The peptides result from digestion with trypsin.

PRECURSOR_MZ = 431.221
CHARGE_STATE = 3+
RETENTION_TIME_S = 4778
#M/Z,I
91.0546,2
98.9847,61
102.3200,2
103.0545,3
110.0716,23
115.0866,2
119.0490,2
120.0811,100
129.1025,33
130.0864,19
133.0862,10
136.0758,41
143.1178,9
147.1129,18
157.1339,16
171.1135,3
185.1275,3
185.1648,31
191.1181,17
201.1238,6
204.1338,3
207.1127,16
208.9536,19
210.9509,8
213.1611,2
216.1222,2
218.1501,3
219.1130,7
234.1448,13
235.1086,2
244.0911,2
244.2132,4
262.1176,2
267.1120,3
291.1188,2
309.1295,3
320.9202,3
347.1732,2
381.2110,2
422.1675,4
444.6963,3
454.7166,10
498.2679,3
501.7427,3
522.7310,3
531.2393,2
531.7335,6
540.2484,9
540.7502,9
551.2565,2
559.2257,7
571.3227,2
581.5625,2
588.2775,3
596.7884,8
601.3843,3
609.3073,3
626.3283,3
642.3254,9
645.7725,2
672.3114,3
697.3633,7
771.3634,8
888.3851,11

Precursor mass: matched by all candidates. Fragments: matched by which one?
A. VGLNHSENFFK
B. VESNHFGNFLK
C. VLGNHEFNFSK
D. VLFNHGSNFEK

VLGNHEFNFSK, labeled C. The b and y ions that match come to 4 for A, 3 for B, 9 for C and 4 for D.

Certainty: 0.99
Marked peaks: 110.0716 [imm(H)], 120.0811 [imm(F)], 129.1025 [y1-H2O], 130.0864 [y1-NH3], 143.1178 [int LG-CO], 147.1129 [y1], 171.1135 [int LG], 185.1648 [a2], 207.1127 [int FS-CO], 213.1611 [b2], 234.1448 [y2], 235.1086 [int FS], 262.1176 [int FN], 309.1295 [int GNH], 381.2110 [y3], 454.7166 [y7(2+)], 531.2393 [y9-H2O(2+)], 531.7335 [y9-NH3(2+)], 540.2484 [y9(2+)], 540.7502 [y9(2+) iso1], 588.2775 [y10-NH3(2+)], 596.7884 [y10(2+)], 642.3254 [y5], 771.3634 [y6]